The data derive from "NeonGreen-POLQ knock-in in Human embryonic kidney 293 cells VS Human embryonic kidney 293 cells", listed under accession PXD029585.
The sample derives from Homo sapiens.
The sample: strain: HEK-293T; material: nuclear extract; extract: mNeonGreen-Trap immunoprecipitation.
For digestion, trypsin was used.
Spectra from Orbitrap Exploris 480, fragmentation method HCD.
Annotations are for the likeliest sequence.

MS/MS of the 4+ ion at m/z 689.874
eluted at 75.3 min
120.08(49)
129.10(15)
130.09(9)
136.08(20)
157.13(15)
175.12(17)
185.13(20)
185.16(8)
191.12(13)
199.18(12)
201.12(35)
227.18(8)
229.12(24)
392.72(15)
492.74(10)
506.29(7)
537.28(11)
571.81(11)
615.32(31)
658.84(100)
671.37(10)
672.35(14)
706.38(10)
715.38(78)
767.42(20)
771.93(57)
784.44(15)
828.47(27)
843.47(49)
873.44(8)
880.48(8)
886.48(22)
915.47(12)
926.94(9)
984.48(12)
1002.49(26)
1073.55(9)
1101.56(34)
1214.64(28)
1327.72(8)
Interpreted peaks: y(1)+ 175.12 | y(7)+ 784.44 | y(7)++ 392.72 | y(9)++ 506.29 | y(10)++ 571.81 | y(11)++ 615.32 | y(12)++ 658.84 | y(13)++ 715.38 | y(14)++ 771.93 | y(15)++ 828.47 | y(23)+++ 843.47 | y(24)+++ 886.48 | b(2)+ 229.12 | b(9)+ 1002.49 | b(10)+ 1101.56 | b(11)+ 1214.64 | b(12)+ 1327.72 | y(7)-NH3+ 767.42 | y(13)-H2O++ 706.38 | b(9)-H2O+ 984.48 | b(9)-H2O++ 492.74 | a(2)+ 201.12 | int LL-CO 199.18 | int LL 227.18
Matches:
1) VETNSRLDSVLLLSSMNLPGGELRR | 99%
Mods: none
Formula: C116H202N36O39S
Matched intensity: 74%
Bond coverage: 12 of 24
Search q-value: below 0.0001
From protein: Exosome complex component RRP4 (EXOSC2, Q13868)
Protein's organism: Homo sapiens
Order not shown by the fragments: T3-S9, N17-L18, P19-R24